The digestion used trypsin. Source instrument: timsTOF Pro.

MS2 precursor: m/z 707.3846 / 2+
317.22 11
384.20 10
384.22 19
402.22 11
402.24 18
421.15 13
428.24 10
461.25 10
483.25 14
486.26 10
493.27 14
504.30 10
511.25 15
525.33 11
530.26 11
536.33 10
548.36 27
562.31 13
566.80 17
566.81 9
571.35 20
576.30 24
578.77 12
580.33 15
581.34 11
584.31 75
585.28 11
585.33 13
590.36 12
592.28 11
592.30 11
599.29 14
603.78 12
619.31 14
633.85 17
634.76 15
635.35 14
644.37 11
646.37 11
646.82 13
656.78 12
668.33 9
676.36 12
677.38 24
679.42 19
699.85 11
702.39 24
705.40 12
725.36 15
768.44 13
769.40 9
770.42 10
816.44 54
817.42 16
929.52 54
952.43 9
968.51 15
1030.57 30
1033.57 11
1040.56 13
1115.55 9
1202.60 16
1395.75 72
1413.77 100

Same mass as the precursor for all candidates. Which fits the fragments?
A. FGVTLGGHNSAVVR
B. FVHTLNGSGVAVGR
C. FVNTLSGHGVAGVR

B

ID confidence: 0.99
Peaks accounted for: 402.24 [y4] | 702.39 [y8] | 816.44 [y9] | 929.52 [y10] | 1030.57 [y11] | 584.31 [y12²⁺] | 633.85 [y13²⁺] | 384.20 [b3] | 769.40 [b7] | 580.33 [b5-H2O]